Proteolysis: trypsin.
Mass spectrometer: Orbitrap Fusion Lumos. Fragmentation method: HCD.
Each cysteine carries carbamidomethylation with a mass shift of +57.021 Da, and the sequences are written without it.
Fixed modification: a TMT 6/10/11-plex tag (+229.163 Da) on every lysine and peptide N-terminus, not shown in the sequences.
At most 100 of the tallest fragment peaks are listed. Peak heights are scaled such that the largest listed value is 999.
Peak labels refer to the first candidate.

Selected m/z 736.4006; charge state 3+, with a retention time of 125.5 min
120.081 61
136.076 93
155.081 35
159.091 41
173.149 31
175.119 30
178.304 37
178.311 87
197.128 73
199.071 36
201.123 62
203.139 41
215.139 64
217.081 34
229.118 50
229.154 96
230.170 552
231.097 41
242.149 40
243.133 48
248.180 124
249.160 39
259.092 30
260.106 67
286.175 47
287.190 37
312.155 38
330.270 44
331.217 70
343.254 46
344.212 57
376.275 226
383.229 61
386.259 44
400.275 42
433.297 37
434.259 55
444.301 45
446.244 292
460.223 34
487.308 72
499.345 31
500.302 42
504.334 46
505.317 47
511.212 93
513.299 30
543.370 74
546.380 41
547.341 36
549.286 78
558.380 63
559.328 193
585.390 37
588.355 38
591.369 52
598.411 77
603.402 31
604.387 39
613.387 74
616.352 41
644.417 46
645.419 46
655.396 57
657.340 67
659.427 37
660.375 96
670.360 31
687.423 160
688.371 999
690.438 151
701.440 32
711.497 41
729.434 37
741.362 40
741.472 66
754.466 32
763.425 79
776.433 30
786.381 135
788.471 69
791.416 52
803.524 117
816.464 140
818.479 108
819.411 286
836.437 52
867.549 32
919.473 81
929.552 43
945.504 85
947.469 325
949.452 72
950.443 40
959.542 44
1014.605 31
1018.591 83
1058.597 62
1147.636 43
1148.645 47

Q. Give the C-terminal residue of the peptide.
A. Residue: alanine (A).

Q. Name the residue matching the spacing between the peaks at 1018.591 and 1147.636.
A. The difference is 129.045, which corresponds to glutamate (E), residue mass 129.043.

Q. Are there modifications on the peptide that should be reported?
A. No reportable modification.

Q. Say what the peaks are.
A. y2 +LA at 203.14 | y5 +KEE at 818.48 | y7 +SL at 1018.59 | y8 +E at 1147.64 | b1 +T at 331.22 | b2 +D at 446.24 | b3 +L at 559.33 | b4 +E at 688.37 | b5 +M at 819.41 | b6 +Q at 947.47 | b4-H2O at 670.36 | a4 at 660.38 | a5 at 791.42 | a6 at 919.47 | internal SLK at 558.38 | internal KEE at 616.35 | internal ESLK at 687.42 | internal LKEE at 729.43 | tag ion at 230.17 | y8 isotope at 1148.65

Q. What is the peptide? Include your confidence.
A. TDLEMQIESLKEELA (0.99)

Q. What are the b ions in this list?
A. b1, b2, b3, b4, b5 and b6.